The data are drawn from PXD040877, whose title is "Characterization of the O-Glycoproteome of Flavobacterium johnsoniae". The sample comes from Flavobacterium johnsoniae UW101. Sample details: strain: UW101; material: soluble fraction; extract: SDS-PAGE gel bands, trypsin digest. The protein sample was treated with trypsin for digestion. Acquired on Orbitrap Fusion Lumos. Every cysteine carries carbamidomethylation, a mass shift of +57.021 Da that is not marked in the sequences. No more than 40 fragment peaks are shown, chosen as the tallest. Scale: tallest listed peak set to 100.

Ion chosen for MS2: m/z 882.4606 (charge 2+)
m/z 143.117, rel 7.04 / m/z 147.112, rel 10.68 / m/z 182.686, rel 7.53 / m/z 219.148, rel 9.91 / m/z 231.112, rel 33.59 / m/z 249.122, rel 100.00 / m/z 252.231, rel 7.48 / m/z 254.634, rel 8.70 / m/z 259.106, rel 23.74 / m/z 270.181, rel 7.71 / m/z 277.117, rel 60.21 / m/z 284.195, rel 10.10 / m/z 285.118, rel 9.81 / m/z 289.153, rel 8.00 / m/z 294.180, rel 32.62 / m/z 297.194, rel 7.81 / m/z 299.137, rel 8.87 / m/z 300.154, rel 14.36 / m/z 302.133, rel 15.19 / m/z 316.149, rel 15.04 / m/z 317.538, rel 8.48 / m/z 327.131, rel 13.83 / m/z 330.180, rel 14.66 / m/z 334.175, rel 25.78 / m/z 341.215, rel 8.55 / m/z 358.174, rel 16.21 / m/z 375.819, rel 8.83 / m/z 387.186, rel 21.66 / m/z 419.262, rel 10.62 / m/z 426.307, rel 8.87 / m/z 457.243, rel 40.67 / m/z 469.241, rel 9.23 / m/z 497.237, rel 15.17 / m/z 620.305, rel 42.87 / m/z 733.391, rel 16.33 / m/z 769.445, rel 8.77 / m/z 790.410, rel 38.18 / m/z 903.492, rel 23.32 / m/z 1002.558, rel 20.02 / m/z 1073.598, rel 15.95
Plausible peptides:
1. EFVSDLAVIGIYYFK: 0.99
Molecular formula: C87H126N16O23
Calculated monoisotopic mass: 1762.9182 Da
Mass error: -6.5 ppm
Share of listed intensity explained: 78%
Protein: Nucleotidyl transferase (Fjoh_1064, A5FL23)
Protein positions: 161-175
Organism: Flavobacterium johnsoniae
Precursor neutral mass: 1762.907 Da
Order not fixed by the main ion series: E1-F2, V3-L6
Peak annotations:
m/z 143.117, rel 7.04, assignment unknown / m/z 147.112, rel 10.68, assignment y1 / m/z 182.686, rel 7.53, assignment unknown / m/z 219.148, rel 9.91, assignment unknown / m/z 231.112, rel 33.59, assignment unknown / m/z 249.122, rel 100.00, assignment a2 / m/z 252.231, rel 7.48, assignment unknown / m/z 254.634, rel 8.70, assignment unknown / m/z 259.106, rel 23.74, assignment b2-H2O / m/z 270.181, rel 7.71, assignment int. VIG / m/z 277.117, rel 60.21, assignment b2 / m/z 284.195, rel 10.10, assignment int. LAV / m/z 285.118, rel 9.81, assignment unknown / m/z 289.153, rel 8.00, assignment unknown / m/z 294.180, rel 32.62, assignment y2 / m/z 297.194, rel 7.81, assignment unknown / m/z 299.137, rel 8.87, assignment int. YY-CO / m/z 300.154, rel 14.36, assignment int. DLA / m/z 302.133, rel 15.19, assignment int. VSD / m/z 316.149, rel 15.04, assignment int. SDL / m/z 317.538, rel 8.48, assignment unknown / m/z 327.131, rel 13.83, assignment int. YY / m/z 330.180, rel 14.66, assignment unknown / m/z 334.175, rel 25.78, assignment int. FVS / m/z 341.215, rel 8.55, assignment int. AVIG / m/z 358.174, rel 16.21, assignment b3-H2O / m/z 375.819, rel 8.83, assignment unknown / m/z 387.186, rel 21.66, assignment int. SDLA / m/z 419.262, rel 10.62, assignment unknown / m/z 426.307, rel 8.87, assignment unknown / m/z 457.243, rel 40.67, assignment y3 / m/z 469.241, rel 9.23, assignment unknown / m/z 497.237, rel 15.17, assignment int. GIYY / m/z 620.305, rel 42.87, assignment y4 / m/z 733.391, rel 16.33, assignment y5 / m/z 769.445, rel 8.77, assignment unknown / m/z 790.410, rel 38.18, assignment y6 / m/z 903.492, rel 23.32, assignment y7 / m/z 1002.558, rel 20.02, assignment y8 / m/z 1073.598, rel 15.95, assignment y9